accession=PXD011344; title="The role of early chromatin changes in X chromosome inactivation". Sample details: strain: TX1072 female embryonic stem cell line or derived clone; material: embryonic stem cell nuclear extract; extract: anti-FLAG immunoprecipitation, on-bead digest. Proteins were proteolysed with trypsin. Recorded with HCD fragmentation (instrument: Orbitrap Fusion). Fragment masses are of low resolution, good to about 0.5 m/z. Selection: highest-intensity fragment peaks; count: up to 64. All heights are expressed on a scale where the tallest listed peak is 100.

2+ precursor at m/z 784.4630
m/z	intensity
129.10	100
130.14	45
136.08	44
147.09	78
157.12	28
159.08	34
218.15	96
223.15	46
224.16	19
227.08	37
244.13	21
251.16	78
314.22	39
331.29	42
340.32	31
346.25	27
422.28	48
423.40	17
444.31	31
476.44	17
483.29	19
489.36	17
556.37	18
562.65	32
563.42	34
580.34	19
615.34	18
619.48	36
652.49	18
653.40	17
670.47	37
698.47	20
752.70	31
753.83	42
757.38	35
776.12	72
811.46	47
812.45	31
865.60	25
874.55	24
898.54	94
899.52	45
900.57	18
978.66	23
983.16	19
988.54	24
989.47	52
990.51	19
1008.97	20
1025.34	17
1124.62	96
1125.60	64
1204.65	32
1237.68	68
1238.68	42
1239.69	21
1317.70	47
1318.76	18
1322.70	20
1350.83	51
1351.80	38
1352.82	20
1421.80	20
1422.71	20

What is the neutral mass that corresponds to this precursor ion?
The expression (m/z − 1.00728) × 2 evaluates to 1566.911 Da.

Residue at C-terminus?
It is lysine (K).

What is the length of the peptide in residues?
15 residues.

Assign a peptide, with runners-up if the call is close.
* RNVLSGAISPELIAK - almost certain, 99%

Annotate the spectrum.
{"129.10": "a1", "1124.62": "b11", "218.15": "y2", "898.54": "b9", "147.09": "y1", "1237.68": "b12", "1125.60": "b11 M+1", "1350.83": "b13", "811.46": "b8", "899.52": "b9 M+1", "331.29": "y3", "1238.68": "b12 M+1", "1351.80": "b13 M+1", "670.47": "y6", "619.48": "b12++", "757.38": "y7", "444.31": "y4", "812.45": "b8 M+1", "1421.80": "b14", "1422.71": "b14 M+1", "698.47": "b7", "483.29": "b4", "556.37": "y5-NH3", "652.49": "y6-H2O"}

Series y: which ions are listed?
y1, y2, y3, y4, y6 and y7.

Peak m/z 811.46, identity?
The peak at m/z 811.46 is the ion b8, which here means the first 8 residues (RNVLSGAI), charge 1+.

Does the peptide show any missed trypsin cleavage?
n = 1; after R1.